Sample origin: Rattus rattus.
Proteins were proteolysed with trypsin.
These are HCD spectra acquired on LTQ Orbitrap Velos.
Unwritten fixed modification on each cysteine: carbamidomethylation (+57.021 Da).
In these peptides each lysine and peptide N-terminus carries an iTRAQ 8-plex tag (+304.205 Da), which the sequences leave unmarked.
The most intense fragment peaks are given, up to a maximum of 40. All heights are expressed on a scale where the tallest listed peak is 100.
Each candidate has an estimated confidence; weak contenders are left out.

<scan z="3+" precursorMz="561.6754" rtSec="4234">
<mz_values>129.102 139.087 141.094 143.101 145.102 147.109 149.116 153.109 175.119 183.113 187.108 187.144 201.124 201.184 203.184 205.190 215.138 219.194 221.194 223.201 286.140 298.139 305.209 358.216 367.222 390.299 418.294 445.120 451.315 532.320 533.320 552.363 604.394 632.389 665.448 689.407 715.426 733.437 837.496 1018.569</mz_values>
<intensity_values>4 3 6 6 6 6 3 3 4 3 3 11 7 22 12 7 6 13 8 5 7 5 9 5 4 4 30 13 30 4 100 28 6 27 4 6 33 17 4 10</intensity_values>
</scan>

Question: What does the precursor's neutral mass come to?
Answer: 1682.004 Da. Working: subtract the proton mass 1.00728 from the m/z, then multiply by 3.

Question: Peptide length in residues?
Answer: Peptide length = 10 residues.

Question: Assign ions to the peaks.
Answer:
y(1) +K: 451.315
y(2) +T: 552.363
y(3) +L: 665.448
y(5) +GD: 837.496
b(1) +L: 418.294
b(2) +D: 533.320
b(3) +V: 632.389
b(4) +T: 733.437
b(7) +LGD: 1018.569
b(4)-H2O: 715.426
a(1): 390.299
a(3): 604.394
internal-VT-H2O: 183.113
internal-TL-CO: 187.144
internal-VT: 201.124
internal-TL: 215.138
internal-LGD: 286.140
cleaved tag: 305.209

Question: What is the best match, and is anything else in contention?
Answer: LDVTLGDLTK
Assignment confidence: very strong, 99%

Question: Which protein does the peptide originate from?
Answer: Phosphatidylinositol 3,4,5-trisphosphate 5-phosphatase 2 (Inppl1, Q9WVR3, Rattus norvegicus), residues 317 to 326.

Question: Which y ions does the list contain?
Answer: y1, y2, y3 and y5.

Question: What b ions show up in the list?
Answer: b1, b2, b3, b4 and b7.

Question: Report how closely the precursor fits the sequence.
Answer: m/z calculated: 561.6765. Resulting error: -1.9 ppm.